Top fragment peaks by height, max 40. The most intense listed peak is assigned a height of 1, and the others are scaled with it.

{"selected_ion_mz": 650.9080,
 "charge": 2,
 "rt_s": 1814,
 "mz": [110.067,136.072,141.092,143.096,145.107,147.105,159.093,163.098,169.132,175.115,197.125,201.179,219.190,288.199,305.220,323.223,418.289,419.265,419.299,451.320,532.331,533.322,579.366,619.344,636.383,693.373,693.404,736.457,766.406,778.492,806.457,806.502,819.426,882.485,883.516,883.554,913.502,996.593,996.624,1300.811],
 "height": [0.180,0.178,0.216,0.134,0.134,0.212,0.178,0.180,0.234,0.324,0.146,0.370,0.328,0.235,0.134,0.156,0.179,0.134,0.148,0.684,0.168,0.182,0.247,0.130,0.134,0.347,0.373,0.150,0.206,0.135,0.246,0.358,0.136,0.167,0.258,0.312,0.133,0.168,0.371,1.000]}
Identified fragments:
mz,ion
175.115,y1
418.289,b1
736.457,y6
883.516,y7
1300.811,precursor
ID: [iTRAQ8plex]-IFTPLLHR (85%)
PTMs: an iTRAQ 8-plex tag on the N-terminus
Chemical formula: C55[13C]7H101N16[15N]O13
Calculated mass: 1299.7970 Da
Precursor error: +3.4 ppm
Bonds covered: 3 of 7
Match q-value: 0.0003
Order taken from the database: T3-H7

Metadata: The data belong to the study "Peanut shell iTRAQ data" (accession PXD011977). The sample was obtained from Arachis hypogaea. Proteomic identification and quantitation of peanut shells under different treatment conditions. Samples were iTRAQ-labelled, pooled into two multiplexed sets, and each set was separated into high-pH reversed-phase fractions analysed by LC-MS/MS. Recorded for this sample: run type: fraction series; material: shell; extract: high-pH reversed-phase peptide fraction; itraq channels: mixed treatment conditions. Protease used: trypsin. MS instrument: TripleTOF 5600.